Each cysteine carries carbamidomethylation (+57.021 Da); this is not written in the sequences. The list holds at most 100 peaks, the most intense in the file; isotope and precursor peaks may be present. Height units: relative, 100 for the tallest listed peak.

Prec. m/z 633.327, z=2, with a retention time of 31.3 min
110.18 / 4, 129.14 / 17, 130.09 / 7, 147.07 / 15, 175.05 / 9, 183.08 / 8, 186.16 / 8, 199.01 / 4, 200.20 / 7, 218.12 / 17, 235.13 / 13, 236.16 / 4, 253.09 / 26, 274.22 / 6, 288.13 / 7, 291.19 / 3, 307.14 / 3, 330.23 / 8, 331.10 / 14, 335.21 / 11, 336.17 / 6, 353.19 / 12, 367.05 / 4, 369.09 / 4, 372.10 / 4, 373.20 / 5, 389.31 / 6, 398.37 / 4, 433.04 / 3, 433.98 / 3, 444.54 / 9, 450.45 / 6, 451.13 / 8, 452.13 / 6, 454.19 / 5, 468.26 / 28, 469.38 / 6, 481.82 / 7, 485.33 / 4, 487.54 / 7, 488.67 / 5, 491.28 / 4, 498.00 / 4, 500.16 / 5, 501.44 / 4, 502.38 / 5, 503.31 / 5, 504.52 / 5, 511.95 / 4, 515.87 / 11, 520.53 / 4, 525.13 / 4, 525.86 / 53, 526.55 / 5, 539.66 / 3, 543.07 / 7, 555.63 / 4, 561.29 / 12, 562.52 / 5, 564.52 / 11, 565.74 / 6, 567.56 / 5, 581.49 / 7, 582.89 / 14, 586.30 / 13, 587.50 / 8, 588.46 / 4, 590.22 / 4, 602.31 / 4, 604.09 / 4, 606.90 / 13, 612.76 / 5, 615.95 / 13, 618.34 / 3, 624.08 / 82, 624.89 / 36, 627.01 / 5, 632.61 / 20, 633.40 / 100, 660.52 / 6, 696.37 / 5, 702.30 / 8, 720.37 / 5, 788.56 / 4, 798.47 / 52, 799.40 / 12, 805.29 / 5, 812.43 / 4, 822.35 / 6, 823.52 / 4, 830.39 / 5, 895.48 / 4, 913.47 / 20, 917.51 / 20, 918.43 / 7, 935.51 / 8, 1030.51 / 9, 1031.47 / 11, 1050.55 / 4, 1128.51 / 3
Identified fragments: y1 147.07; y2 218.12; y3 331.10; y6 586.30; y8 798.47; y9 913.47; y10 1050.55; y10^2 525.86; y11^2 582.89; b3 353.19; b4 468.26; b8 822.35; b9 935.51; y1-H2O 129.14; y2-H2O 200.20; y9-H2O 895.48; b2-NH3 199.01; b3-H2O 335.21; b4-NH3 451.13; b8-NH3 805.29; b10-H2O 1030.51; b10-NH3 1031.47; parent-H2O^2 624.08; imm. H 110.18; b4+i 469.38; y8+i 799.40; b8+i 823.52
Best hit: TNHDPDAALLAK, 0.99
Modifications: none; Formula: C54H88N16O19; Intensity explained: 42%; Backbone bonds with an ion: 9 of 11; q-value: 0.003; Protein match: Acetylglutamate kinase (argB, A0A7Y7QUV2); Protein positions: 2-13; Measured neutral mass: 1264.639 Da; Order not shown by the fragments: P5-D6

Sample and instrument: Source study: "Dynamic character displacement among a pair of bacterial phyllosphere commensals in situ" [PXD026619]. Organisms in this study: Rhizobium sp. Leaf68 and Sphingomonas sp. Leaf257. Two leaf commensal bacteria, Sphingomonas Leaf257 and Rhizobium Leaf68, were recovered from Arabidopsis phyllosphere after mono- or co-colonization and their proteomes compared. Growth on agar served as a reference to in planta conditions. The aim was to test whether co-occurrence shifts proteome allocation. Digested with trypsin. Note that the data were acquired on Orbitrap Fusion with HCD fragmentation. Fragments were measured at unit resolution, so match them within 0.5 m/z.